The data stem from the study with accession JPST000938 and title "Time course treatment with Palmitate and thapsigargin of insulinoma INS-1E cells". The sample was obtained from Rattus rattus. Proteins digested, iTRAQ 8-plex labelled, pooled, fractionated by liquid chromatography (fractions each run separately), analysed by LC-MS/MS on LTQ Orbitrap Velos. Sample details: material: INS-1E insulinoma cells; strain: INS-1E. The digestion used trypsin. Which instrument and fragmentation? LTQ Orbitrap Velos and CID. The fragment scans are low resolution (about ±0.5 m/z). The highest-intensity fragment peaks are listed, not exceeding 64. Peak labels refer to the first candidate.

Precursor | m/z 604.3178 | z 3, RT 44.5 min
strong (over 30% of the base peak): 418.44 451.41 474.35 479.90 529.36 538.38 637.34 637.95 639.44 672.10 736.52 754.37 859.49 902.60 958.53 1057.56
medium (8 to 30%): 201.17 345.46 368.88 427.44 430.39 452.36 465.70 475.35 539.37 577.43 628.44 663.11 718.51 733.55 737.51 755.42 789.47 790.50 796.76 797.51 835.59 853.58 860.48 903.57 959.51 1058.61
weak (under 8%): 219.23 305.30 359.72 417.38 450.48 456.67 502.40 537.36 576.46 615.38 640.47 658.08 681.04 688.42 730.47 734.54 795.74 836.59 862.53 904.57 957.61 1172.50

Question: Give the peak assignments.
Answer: 427.44 = y5 2+; 430.39 = b4 2+; 451.41 = y1; 479.90 = b5 2+; 529.36 = b6 2+; 538.38 = y2; 539.37 = y2 13C; 615.38 = b2; 628.44 = b8-H2O 2+; 637.34 = b8 2+; 639.44 = y3; 640.47 = y3 13C; 730.47 = b3; 736.52 = y4-H2O; 737.51 = y4-H2O 13C; 754.37 = y4; 755.42 = y4 13C; 853.58 = y5; 859.49 = b4; 860.48 = b4 13C; 958.53 = b5; 959.51 = b5 13C; 1057.56 = b6; 1058.61 = b6 13C; 1172.50 = b7

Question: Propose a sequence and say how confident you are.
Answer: [iTRAQ8plex]-M[Oxidation]YDEVVDTSK[iTRAQ8plex]
Estimated probability: 0.99
Lower-ranked matches: none

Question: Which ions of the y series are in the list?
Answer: y1, y2, y3, y4 and y5.

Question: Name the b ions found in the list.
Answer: b2, b3, b4, b5, b6, b7 and b8.

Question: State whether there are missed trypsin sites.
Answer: None were missed.

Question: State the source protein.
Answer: Acetoacetyl-CoA synthetase (Aacs, Q9JMI1, Rattus norvegicus), residues 76 to 85.